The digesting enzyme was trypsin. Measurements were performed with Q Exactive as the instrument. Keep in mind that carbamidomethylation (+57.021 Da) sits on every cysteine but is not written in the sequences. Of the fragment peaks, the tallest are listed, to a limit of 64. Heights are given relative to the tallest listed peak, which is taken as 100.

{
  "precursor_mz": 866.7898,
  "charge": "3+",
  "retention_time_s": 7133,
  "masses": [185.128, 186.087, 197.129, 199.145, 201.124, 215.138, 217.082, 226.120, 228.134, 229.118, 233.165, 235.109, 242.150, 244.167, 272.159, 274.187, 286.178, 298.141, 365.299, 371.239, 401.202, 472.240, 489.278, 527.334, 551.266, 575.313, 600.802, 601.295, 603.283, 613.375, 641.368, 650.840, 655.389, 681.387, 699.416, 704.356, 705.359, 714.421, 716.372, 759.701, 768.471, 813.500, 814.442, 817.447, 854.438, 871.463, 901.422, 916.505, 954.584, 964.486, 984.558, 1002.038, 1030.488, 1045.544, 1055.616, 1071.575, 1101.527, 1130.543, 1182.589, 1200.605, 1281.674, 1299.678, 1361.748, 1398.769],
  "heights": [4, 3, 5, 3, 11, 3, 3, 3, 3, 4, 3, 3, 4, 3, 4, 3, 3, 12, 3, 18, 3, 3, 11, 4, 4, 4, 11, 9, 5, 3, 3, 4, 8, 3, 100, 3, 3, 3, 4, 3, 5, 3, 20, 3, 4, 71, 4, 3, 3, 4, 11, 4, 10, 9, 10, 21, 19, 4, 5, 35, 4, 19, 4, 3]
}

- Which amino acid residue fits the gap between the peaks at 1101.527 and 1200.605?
  The residue matching the gap of 99.078 is valine (V), residue mass 99.068.

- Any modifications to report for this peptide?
  Negative.

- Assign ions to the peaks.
  274.187 y2 +VR, 489.278 y5 +GGT, 699.416 y7 +PL, 814.442 y8 +D, 871.463 y9 +G, 984.558 y10 +L, 1071.575 y11 +S, 1398.769 y14 +VVE, 272.159 b3 +TGI, 401.202 b4 +E, 472.240 b5 +A, 603.283 b6 +M, 716.372 b7 +L, 1030.488 b10 +GQE, 1101.527 b11 +A, 1200.605 b12 +V, 1299.678 b13 +V, 854.438 y9-NH3, 1182.589 b12-H2O, 244.167 a3, 186.087 internal GQ, 199.145 internal VV, 201.124 internal SL, 217.082 internal ES, 228.134 internal LGG, 229.118 internal VE

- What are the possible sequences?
  TGIEAMLGQEAVVVESLGDPLGGTVR (confidence 0.99)
Probable second peptide in the scan: KVAVLGGGLMGGGIAYVTSVLQGVPVR (3+, m/z 866.83): 371.239 y3, 527.334 y5, 655.389 y6, 768.471 y7, 1055.616 y10